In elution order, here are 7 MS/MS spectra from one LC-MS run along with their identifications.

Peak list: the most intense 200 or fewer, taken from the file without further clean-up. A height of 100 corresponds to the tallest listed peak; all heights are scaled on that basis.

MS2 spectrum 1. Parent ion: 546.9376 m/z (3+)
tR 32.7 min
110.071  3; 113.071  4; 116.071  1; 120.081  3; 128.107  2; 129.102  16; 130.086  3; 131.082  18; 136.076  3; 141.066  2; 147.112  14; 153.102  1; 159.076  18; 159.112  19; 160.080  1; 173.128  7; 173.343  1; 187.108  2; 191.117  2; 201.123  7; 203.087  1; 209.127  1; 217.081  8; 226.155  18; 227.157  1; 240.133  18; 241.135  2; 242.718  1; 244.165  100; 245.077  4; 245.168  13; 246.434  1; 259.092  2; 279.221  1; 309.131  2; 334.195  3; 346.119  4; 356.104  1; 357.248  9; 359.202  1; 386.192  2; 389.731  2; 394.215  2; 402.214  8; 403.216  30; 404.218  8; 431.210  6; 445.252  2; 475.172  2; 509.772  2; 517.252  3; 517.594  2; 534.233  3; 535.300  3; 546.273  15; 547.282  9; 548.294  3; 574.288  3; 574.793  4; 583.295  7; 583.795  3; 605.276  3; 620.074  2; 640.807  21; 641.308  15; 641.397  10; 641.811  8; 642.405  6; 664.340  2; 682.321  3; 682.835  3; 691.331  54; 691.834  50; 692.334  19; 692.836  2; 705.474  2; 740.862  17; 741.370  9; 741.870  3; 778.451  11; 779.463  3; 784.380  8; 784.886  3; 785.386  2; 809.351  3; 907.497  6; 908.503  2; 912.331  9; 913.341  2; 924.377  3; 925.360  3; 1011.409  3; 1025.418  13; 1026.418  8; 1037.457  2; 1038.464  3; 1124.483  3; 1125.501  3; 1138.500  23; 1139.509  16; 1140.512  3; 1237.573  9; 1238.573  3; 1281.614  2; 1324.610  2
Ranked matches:
1) ASVTDEEEHGNILPK | 99%
Explained intensity: 68% | Measured neutral mass: 1637.791 Da
Annotated peaks: 110.07 is imm(H), 129.10 is y1-H2O, 130.09 is y1-NH3, 131.08 is a2, 141.07 is b2-H2O, 147.11 is y1, 159.08 is b2, 159.11 is int. SV-CO, 160.08 is b2 M+1, 173.13 is int. VT-CO, 187.11 is int. SV, 201.12 is int. VT, 217.08 is int. TD, 226.16 is y2-H2O, 227.16 is y2-H2O M+1, 240.13 is b3-H2O, 241.14 is b3-H2O M+1, 244.17 is y2, 245.08 is int. DE, 245.17 is y2 M+1, 259.09 is int. EE, 309.13 is int. HGN, 357.25 is y3, 389.73 is y7^2, 509.77 is y9-H2O^2, 574.29 is y10-H2O^2, 574.79 is y10-H2O^2 M+1, 583.30 is y10^2, 583.80 is y10^2 M+1, 640.81 is y11^2, 641.31 is y11^2 M+1, 641.40 is y6, 641.81 is y11^2 M+2, 642.41 is y6 M+1, 682.32 is y12-H2O^2, 691.33 is y12^2, 691.83 is y12^2 M+1, 692.33 is y12^2 M+2, 692.84 is y12^2 M+3, 740.86 is y13^2, 741.37 is y13^2 M+1, 741.87 is y13^2 M+2, 778.45 is y7, 784.38 is y14^2, 784.89 is y14^2 M+1, 785.39 is y14^2 M+2, 907.50 is y8, 908.50 is y8 M+1

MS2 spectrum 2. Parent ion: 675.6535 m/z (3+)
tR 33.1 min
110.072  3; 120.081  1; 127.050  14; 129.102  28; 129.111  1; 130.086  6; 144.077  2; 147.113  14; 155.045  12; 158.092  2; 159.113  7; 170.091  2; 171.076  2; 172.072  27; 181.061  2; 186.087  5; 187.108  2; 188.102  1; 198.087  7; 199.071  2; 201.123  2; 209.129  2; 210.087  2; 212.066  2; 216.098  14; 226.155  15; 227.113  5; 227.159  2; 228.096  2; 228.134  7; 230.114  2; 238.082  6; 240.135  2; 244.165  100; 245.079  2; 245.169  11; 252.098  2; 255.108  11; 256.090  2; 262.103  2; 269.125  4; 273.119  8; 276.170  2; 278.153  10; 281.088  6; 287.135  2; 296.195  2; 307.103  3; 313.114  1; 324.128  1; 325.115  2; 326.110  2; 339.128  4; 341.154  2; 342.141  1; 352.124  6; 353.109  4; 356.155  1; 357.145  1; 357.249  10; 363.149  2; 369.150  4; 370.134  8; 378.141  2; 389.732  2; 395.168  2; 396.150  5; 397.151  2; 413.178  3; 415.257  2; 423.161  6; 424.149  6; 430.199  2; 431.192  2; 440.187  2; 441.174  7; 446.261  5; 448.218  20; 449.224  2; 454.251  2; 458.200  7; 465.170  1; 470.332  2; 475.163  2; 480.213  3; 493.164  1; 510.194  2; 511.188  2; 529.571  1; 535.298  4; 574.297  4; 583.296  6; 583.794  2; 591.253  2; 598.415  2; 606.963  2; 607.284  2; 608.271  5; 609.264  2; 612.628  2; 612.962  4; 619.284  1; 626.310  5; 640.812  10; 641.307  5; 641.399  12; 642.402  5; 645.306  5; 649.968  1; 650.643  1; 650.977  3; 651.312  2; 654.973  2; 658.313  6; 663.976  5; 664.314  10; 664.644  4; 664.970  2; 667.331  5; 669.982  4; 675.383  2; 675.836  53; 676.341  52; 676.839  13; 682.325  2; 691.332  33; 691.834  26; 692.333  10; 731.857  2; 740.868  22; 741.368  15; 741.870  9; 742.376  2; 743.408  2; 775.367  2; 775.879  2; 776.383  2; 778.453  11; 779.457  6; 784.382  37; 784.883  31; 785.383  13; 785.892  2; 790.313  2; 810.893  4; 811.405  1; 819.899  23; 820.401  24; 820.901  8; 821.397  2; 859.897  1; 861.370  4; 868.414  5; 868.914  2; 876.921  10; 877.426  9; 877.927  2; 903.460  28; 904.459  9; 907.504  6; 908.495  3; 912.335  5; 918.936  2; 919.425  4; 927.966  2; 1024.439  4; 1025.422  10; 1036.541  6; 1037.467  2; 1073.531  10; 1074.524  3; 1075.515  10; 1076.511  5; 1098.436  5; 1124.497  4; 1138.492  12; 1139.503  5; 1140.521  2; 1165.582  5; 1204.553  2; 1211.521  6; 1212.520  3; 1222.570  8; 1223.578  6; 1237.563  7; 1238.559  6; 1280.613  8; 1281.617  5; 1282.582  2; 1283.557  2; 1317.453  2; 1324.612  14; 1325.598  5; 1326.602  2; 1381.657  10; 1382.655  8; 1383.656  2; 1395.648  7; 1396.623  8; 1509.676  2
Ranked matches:
1) GNTNASVTDEEEHGNILPK | 99%
Explained intensity: 56% | Measured neutral mass: 2023.939 Da
Annotated peaks: 110.07 is imm(H), 129.10 is y1-H2O, 130.09 is y1-NH3, 144.08 is a2, 147.11 is y1, 155.05 is b2-NH3, 158.09 is int. NA-CO, 159.11 is int. SV-CO, 172.07 is b2, 186.09 is int. NA, 187.11 is int. SV, 188.10 is int. NT-CO, 198.09 is int. NT-H2O, 201.12 is int. VT, 216.10 is int. NT, 226.16 is y2-H2O, 227.16 is y2-H2O M+1, 228.13 is int. NI, 244.17 is y2, 245.08 is int. DE, 245.17 is y2 M+1, 255.11 is b3-H2O, 256.09 is b3-NH3, 269.13 is int. TNA-H2O, 273.12 is b3, 287.14 is int. TNA, 324.13 is int. EHG, 357.25 is y3, 369.15 is b4-H2O, 370.13 is b4-NH3, 378.14 is int. EEH-H2O, 389.73 is y7^2, 396.15 is int. EEH, 397.15 is int. EEH M+1, 440.19 is b5-H2O, 441.17 is b5-NH3, 454.25 is y8^2, 458.20 is b5, 470.33 is y4, 583.30 is y10^2, 583.79 is y10^2 M+1, 640.81 is y11^2, 641.31 is y11^2 M+1, 641.40 is y6, 642.40 is y6 M+1, 669.98 is precursor-NH3^3, 682.33 is y12-H2O^2, 691.33 is y12^2, 691.83 is y12^2 M+1, 692.33 is y12^2 M+2, 731.86 is y13-H2O^2, 740.87 is y13^2, 741.37 is y13^2 M+1, 741.87 is y13^2 M+2, 742.38 is y13^2 M+3, 778.45 is y7, 779.46 is y7 M+1, 784.38 is y14^2, 784.88 is y14^2 M+1, 785.38 is y14^2 M+2, 810.89 is y15-H2O^2, 819.90 is y15^2, 820.40 is y15^2 M+1, 820.90 is y15^2 M+2, 821.40 is y15^2 M+3, 868.41 is y16-NH3^2, 868.91 is y16-NH3^2 M+1, 876.92 is y16^2, 877.43 is y16^2 M+1, 877.93 is y16^2 M+2, 907.50 is y8, 918.94 is y17-NH3^2, 1036.54 is y9, 1165.58 is y10, 1280.61 is y11, 1281.62 is y11 M+1, 1381.66 is y12, 1382.66 is y12 M+1, 1383.66 is y12 M+2

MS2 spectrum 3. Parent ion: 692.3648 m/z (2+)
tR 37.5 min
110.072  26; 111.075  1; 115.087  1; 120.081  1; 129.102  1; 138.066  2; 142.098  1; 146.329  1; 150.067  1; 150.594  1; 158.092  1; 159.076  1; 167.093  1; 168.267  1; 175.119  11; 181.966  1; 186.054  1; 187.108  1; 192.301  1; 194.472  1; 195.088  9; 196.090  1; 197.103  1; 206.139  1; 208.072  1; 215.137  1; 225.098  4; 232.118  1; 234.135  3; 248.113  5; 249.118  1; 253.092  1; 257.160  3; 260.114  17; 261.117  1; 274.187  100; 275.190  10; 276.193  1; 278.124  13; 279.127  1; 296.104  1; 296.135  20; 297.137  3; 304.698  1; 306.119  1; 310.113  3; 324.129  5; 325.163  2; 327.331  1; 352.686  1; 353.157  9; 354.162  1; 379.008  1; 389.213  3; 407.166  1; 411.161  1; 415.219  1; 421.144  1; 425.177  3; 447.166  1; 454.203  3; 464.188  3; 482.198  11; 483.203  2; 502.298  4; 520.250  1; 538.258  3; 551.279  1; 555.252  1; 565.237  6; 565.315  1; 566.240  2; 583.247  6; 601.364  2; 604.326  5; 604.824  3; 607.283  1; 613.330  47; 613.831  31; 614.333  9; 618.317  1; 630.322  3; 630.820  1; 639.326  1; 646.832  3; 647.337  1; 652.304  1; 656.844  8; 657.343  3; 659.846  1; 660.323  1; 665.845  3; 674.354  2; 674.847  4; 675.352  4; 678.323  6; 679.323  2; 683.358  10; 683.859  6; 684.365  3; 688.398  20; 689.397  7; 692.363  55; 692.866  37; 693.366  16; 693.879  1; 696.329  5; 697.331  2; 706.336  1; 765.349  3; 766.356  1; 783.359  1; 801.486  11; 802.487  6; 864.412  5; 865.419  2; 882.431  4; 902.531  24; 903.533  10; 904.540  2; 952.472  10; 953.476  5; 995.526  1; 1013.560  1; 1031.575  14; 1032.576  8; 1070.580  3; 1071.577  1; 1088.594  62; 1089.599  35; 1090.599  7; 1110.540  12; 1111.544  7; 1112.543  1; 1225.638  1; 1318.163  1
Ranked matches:
1) ASHGETISVLDVR | 99%
Explained intensity: 89% | Measured neutral mass: 1382.715 Da
Annotated peaks: 110.07 is imm(H), 111.08 is imm(H) M+1, 158.09 is y1-NH3, 159.08 is b2, 167.09 is int. HG-CO, 175.12 is y1, 187.11 is int. SV, 195.09 is int. HG, 196.09 is int. HG M+1, 197.10 is int. SH-CO, 215.14 is int. TI, 225.10 is int. SH, 257.16 is y2-NH3, 274.19 is y2, 275.19 is y2 M+1, 276.19 is y2 M+2, 278.12 is b3-H2O, 279.13 is b3-H2O M+1, 296.14 is b3, 297.14 is b3 M+1, 306.12 is int. HGE-H2O, 324.13 is int. HGE, 325.16 is a4, 353.16 is b4, 354.16 is b4 M+1, 389.21 is y3, 411.16 is int. SHGE, 415.22 is int. SVLD, 425.18 is int. HGET, 454.20 is a5, 464.19 is b5-H2O, 482.20 is b5, 483.20 is b5 M+1, 502.30 is y4, 555.25 is a6, 565.24 is b6-H2O, 566.24 is b6-H2O M+1, 583.25 is b6, 601.36 is y5, 604.33 is y11-H2O^2, 604.82 is y11-H2O^2 M+1, 613.33 is y11^2, 613.83 is y11^2 M+1, 614.33 is y11^2 M+2, 656.84 is y12^2, 657.34 is y12^2 M+1, 678.32 is b7-H2O, 679.32 is b7-H2O M+1, 683.36 is precursor-H2O^2, 683.86 is precursor-H2O^2 M+1, 684.37 is precursor-H2O^2 M+2, 688.40 is y6, 689.40 is y6 M+1, 692.36 is precursor^2, 692.87 is precursor^2 M+1, 693.37 is precursor^2 M+2, 696.33 is b7, 697.33 is b7 M+1, 765.35 is b8-H2O, 766.36 is b8-H2O M+1, 783.36 is b8, 801.49 is y7, 802.49 is y7 M+1, 864.41 is b9-H2O, 865.42 is b9-H2O M+1, 882.43 is b9, 902.53 is y8, 903.53 is y8 M+1, 904.54 is y8 M+2, 1013.56 is y9-H2O, 1031.58 is y9, 1032.58 is y9 M+1, 1070.58 is y10-H2O, 1071.58 is y10-H2O M+1, 1088.59 is y10, 1089.60 is y10 M+1, 1090.60 is y10 M+2, 1110.54 is b11, 1111.54 is b11 M+1, 1112.54 is b11 M+2

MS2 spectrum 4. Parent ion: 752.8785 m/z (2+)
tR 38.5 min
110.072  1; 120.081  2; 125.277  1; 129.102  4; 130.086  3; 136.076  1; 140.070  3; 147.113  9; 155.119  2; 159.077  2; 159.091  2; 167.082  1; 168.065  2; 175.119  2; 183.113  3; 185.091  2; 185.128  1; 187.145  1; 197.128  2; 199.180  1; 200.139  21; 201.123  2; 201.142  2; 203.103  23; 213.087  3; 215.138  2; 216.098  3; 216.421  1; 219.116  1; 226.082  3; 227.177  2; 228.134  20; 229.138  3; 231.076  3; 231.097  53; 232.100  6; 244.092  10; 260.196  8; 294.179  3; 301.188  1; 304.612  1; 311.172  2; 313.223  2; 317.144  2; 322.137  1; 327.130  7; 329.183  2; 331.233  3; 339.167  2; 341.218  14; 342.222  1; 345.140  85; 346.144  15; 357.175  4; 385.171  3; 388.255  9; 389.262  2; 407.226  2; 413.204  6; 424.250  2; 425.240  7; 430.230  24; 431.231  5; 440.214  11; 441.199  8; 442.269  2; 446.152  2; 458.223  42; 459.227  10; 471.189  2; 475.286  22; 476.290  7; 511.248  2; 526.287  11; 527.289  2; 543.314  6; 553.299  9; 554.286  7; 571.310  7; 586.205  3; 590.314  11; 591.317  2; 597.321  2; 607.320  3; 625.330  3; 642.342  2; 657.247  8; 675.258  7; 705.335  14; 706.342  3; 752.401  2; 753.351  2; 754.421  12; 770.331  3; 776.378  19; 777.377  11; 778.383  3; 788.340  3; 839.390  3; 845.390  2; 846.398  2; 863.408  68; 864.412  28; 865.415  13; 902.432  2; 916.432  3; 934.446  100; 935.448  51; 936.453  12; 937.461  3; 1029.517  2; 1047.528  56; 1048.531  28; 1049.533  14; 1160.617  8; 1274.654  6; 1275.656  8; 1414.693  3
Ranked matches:
1) TENLLASADDSGAIK | 99%
Explained intensity: 87% | Measured neutral mass: 1503.742 Da
Annotated peaks: 129.10 is y1-H2O, 130.09 is y1-NH3, 147.11 is y1, 159.08 is int. AS, 185.13 is int. LA, 199.18 is int. LL-CO, 200.14 is int. NL-CO, 201.14 is int. NL-CO M+1, 203.10 is a2, 213.09 is b2-H2O, 216.10 is int. SGA, 226.08 is int. EN-H2O, 227.18 is int. LL, 228.13 is int. NL, 229.14 is int. NL M+1, 231.10 is b2, 232.10 is b2 M+1, 244.09 is int. EN, 260.20 is y2, 313.22 is y3-H2O, 317.14 is a3, 327.13 is b3-H2O, 329.18 is int. SGAI, 331.23 is y3, 339.17 is int. ENL-H2O, 341.22 is int. NLL, 342.22 is int. NLL M+1, 345.14 is b3, 346.14 is b3 M+1, 357.18 is int. ENL, 388.26 is y4, 389.26 is y4 M+1, 430.23 is a4, 431.23 is a4 M+1, 440.21 is b4-H2O, 441.20 is b4-NH3, 458.22 is b4, 459.23 is b4 M+1, 475.29 is y5, 476.29 is y5 M+1, 543.31 is a5, 553.30 is b5-H2O, 554.29 is b5-NH3, 571.31 is b5, 590.31 is y6, 591.32 is y6 M+1, 642.34 is b6, 705.34 is y7, 706.34 is y7 M+1, 776.38 is y8, 777.38 is y8 M+1, 778.38 is y8 M+2, 845.39 is y9-H2O, 863.41 is y9, 864.41 is y9 M+1, 865.42 is y9 M+2, 916.43 is y10-H2O, 934.45 is y10, 935.45 is y10 M+1, 936.45 is y10 M+2, 937.46 is y10 M+3, 1029.52 is y11-H2O, 1047.53 is y11, 1048.53 is y11 M+1, 1049.53 is y11 M+2, 1160.62 is y12, 1274.65 is y13, 1275.66 is y13 M+1

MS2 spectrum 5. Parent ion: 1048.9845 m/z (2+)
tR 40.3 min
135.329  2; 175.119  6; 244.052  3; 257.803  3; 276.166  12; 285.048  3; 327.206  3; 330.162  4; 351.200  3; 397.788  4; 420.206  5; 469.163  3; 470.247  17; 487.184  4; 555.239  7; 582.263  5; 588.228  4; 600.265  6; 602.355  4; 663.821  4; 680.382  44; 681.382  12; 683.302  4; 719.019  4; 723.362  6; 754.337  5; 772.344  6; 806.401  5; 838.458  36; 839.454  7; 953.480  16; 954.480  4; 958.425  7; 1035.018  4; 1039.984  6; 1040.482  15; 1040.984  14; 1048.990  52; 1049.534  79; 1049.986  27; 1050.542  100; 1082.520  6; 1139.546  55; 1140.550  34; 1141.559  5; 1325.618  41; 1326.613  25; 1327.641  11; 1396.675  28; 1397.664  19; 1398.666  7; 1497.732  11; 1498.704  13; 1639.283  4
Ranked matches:
1) GAEGGDLTAWGEDGTPLGHTR | 99%
Explained intensity: 58% | Measured neutral mass: 2095.954 Da
Annotated peaks: 175.12 is y1, 276.17 is y2, 469.16 is b6-H2O, 470.25 is y4, 487.18 is b6, 600.27 is b7, 680.38 is y6, 681.38 is y6 M+1, 683.30 is b8-H2O, 754.34 is b9-H2O, 772.34 is b9, 838.46 is y8, 839.45 is y8 M+1, 953.48 is y9, 954.48 is y9 M+1, 958.43 is b10, 1039.98 is precursor-H2O^2, 1040.48 is precursor-NH3^2, 1040.98 is precursor-NH3^2 M+1, 1048.99 is precursor^2, 1082.52 is y10, 1139.55 is y11, 1140.55 is y11 M+1, 1141.56 is y11 M+2, 1325.62 is y12, 1326.61 is y12 M+1, 1396.68 is y13

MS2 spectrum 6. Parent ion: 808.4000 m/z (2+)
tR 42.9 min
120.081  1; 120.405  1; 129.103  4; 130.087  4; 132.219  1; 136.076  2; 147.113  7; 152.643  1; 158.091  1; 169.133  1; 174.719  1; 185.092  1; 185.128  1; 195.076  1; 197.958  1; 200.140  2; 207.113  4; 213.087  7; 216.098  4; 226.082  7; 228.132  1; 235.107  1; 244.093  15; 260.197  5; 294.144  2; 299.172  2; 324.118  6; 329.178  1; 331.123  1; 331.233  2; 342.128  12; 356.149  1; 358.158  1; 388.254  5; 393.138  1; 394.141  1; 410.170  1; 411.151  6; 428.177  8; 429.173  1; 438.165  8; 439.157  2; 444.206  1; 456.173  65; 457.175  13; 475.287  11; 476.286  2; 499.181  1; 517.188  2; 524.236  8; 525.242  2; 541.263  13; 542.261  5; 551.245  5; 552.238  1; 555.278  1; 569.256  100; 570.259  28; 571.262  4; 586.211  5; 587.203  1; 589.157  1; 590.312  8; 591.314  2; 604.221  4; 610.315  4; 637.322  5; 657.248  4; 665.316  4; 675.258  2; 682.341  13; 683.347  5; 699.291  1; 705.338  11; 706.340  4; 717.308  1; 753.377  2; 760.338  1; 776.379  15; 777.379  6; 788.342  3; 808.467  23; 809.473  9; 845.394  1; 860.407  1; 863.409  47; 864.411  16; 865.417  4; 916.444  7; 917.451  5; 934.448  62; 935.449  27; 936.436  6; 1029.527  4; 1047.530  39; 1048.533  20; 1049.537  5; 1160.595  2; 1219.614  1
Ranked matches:
1) [-17.0265]-QTENLLASADDSGAIK | 99%
Explained intensity: 83% | Measured neutral mass: 1614.785 Da
Annotated peaks: 129.10 is y1-H2O, 130.09 is y1-NH3, 147.11 is y1, 185.09 is a2, 185.13 is int. LA, 195.08 is b2-H2O, 200.14 is int. NL-CO, 213.09 is b2, 216.10 is int. SGA, 226.08 is int. EN-H2O, 228.13 is int. NL, 244.09 is int. EN, 260.20 is y2, 324.12 is b3-H2O, 331.12 is int. DSGA, 331.23 is y3, 342.13 is b3, 388.25 is y4, 428.18 is a4, 438.17 is b4-H2O, 456.17 is b4, 457.18 is b4 M+1, 475.29 is y5, 476.29 is y5 M+1, 541.26 is a5, 551.25 is b5-H2O, 569.26 is b5, 570.26 is b5 M+1, 571.26 is b5 M+2, 590.31 is y6, 591.31 is y6 M+1, 665.32 is b6-NH3, 682.34 is b6, 683.35 is b6 M+1, 705.34 is y7, 706.34 is y7 M+1, 753.38 is b7, 776.38 is y8, 777.38 is y8 M+1, 845.39 is y9-H2O, 863.41 is y9, 864.41 is y9 M+1, 865.42 is y9 M+2, 916.44 is y10-H2O, 917.45 is y10-H2O M+1, 934.45 is y10, 935.45 is y10 M+1, 1029.53 is y11-H2O, 1047.53 is y11, 1048.53 is y11 M+1, 1049.54 is y11 M+2

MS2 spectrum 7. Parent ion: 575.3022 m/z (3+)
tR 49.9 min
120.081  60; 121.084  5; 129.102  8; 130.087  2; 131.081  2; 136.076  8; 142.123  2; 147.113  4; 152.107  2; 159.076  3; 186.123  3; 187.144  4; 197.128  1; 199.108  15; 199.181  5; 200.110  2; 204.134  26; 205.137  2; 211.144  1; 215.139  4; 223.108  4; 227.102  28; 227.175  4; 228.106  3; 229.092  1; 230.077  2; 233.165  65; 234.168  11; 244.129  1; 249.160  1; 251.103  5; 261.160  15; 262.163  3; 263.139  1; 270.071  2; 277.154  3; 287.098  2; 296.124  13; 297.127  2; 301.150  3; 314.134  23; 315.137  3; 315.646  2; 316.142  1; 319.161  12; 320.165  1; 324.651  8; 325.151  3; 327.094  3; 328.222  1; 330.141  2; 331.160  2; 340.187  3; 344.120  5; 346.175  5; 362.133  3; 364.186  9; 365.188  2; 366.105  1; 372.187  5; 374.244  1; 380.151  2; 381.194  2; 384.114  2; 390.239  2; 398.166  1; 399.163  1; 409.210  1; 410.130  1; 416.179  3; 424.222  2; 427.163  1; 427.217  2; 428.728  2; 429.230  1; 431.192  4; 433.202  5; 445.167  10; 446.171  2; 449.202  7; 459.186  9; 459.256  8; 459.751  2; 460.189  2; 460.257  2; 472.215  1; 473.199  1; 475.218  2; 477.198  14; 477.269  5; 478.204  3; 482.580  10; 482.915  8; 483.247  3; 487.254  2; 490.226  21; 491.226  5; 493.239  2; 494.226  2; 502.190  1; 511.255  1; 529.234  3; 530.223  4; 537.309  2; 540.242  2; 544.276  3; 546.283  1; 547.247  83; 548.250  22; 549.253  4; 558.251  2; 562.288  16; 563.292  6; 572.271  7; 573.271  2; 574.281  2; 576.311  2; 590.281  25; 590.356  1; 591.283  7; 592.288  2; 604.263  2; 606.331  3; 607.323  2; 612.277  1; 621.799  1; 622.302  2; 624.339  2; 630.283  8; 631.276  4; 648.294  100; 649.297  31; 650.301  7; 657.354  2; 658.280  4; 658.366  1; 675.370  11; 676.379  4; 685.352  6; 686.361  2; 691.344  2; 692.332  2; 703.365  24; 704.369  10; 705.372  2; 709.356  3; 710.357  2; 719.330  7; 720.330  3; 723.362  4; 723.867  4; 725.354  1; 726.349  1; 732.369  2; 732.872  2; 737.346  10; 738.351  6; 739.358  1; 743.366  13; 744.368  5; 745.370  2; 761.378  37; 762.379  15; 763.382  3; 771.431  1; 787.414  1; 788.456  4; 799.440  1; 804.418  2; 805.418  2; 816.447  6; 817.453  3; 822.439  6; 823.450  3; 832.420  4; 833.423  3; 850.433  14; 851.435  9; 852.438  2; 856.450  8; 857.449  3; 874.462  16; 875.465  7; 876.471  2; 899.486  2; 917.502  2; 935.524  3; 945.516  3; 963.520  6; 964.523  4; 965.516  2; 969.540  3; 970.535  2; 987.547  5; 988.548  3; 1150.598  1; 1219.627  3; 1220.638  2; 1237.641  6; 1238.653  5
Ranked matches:
1) FLPESYLLLTGGNDGK | 99%
Explained intensity: 82% | Measured neutral mass: 1722.885 Da
Annotated peaks: 120.08 is imm(F), 121.08 is imm(F) M+1, 129.10 is y1-H2O, 130.09 is y1-NH3, 131.08 is int. TG-CO, 136.08 is imm(Y), 147.11 is y1, 159.08 is int. TG, 186.12 is y2-H2O, 187.14 is int. LT-CO, 197.13 is int. LT-H2O, 199.11 is int. PE-CO, 199.18 is int. LL-CO, 200.11 is int. PE-CO M+1, 204.13 is y2, 205.14 is y2 M+1, 211.14 is int. LP, 215.14 is int. LT, 223.11 is int. SY-CO, 227.10 is int. PE, 227.18 is int. LL, 228.11 is int. PE M+1, 229.09 is int. GGN, 230.08 is int. ND, 233.17 is a2, 234.17 is a2 M+1, 249.16 is int. YL-CO, 251.10 is int. SY, 261.16 is b2, 262.16 is b2 M+1, 277.15 is int. YL, 287.10 is int. GND, 296.12 is int. PES-H2O, 297.13 is int. PES-H2O M+1, 301.15 is y3-H2O, 314.13 is int. PES, 315.14 is int. PES M+1, 315.65 is y7-H2O^2, 316.14 is int. PES M+2, 319.16 is y3, 320.17 is y3 M+1, 324.65 is y7^2, 325.15 is y7^2 M+1, 328.22 is int. LLT, 330.14 is int. TGGN, 340.19 is int. LPE, 344.12 is int. GGND, 346.18 is int. SYL-H2O, 364.19 is int. SYL, 365.19 is int. SYL M+1, 372.19 is y8-H2O^2, 381.19 is y8^2, 390.24 is int. YLL, 416.18 is y4-NH3, 427.22 is int. LPES, 428.73 is y9-H2O^2, 429.23 is y9-H2O^2 M+1, 433.20 is y4, 459.26 is a4, 460.26 is a4 M+1, 472.22 is y5-H2O, 473.20 is y5-NH3, 477.20 is int. PESY, 477.27 is int. SYLL, 478.20 is int. PESY M+1, 487.25 is b4, 490.23 is y5, 491.23 is y5 M+1, 529.23 is y6-H2O, 530.22 is y6-NH3, 547.25 is y6, 548.25 is y6 M+1, 549.25 is y6 M+2, 590.28 is int. PESYL, 591.28 is int. PESYL M+1, 592.29 is int. PESYL M+2, 630.28 is y7-H2O, 648.29 is y7, 649.30 is y7 M+1, 650.30 is y7 M+2, 703.37 is int. PESYLL, 704.37 is int. PESYLL M+1, 705.37 is int. PESYLL M+2, 709.36 is a6, 710.36 is a6 M+1, 723.36 is y14-H2O^2, 723.87 is y14-H2O^2 M+1, 732.37 is y14^2, 732.87 is y14^2 M+1, 737.35 is b6, 738.35 is b6 M+1, 739.36 is b6 M+2, 743.37 is y8-H2O, 744.37 is y8-H2O M+1, 745.37 is y8-H2O M+2, 761.38 is y8, 762.38 is y8 M+1, 763.38 is y8 M+2, 822.44 is a7, 823.45 is a7 M+1, 832.42 is b7-H2O, 833.42 is b7-H2O M+1, 850.43 is b7, 851.44 is b7 M+1, 852.44 is b7 M+2, 856.45 is y9-H2O, 857.45 is y9-H2O M+1, 874.46 is y9, 875.47 is y9 M+1, 876.47 is y9 M+2, 935.52 is a8, 945.52 is b8-H2O, 963.52 is b8, 964.52 is b8 M+1, 969.54 is y10-H2O, 970.54 is y10-H2O M+1, 987.55 is y10, 988.55 is y10 M+1, 1219.63 is y12-H2O, 1220.64 is y12-H2O M+1, 1237.64 is y12, 1238.65 is y12 M+1

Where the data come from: Sample: Homo sapiens. Acquired with HCD fragmentation.